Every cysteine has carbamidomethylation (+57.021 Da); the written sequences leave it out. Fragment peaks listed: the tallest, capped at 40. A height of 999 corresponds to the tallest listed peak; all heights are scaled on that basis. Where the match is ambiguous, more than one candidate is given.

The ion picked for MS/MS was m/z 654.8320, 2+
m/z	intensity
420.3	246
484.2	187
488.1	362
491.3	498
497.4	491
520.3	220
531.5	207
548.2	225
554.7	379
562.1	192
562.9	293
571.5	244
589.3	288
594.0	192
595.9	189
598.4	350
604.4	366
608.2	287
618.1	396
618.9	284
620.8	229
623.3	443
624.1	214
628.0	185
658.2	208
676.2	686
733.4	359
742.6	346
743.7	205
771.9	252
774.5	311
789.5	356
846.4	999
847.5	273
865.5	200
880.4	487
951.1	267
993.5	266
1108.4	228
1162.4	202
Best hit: LSDFGLSTGFHK - 99%
Formula: C60H89N15O18
Theoretical neutral mass: 1307.6510 Da
Mass error: -1.2 ppm
Intensity explained: 40%
Protein match: Serine/threonine-protein kinase CBK1 (CBK1, P53894)
Position in protein: 491-502
Species: Saccharomyces cerevisiae
Order taken from the database: G9-H11
Assignments:
420.3	246	?
484.2	187	?
488.1	362	y4
491.3	498	?
497.4	491	y9++
520.3	220	b5
531.5	207	?
548.2	225	?
554.7	379	y10++
562.1	192	?
562.9	293	?
571.5	244	?
589.3	288	y5
594.0	192	?
595.9	189	?
598.4	350	y11++
604.4	366	?
608.2	287	?
618.1	396	?
618.9	284	?
620.8	229	?
623.3	443	?
624.1	214	?
628.0	185	?
658.2	208	?
676.2	686	y6
733.4	359	?
742.6	346	?
743.7	205	?
771.9	252	?
774.5	311	?
789.5	356	y7
846.4	999	y8
847.5	273	y8 isotope
865.5	200	?
880.4	487	?
951.1	267	?
993.5	266	y9
1108.4	228	y10
1162.4	202	b11

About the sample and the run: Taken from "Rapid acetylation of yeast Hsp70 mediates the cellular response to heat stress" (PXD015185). Organism(s): Saccharomyces cerevisiae. Digestion was done with trypsin. Low-resolution MS/MS; allow 0.5 m/z on fragment masses.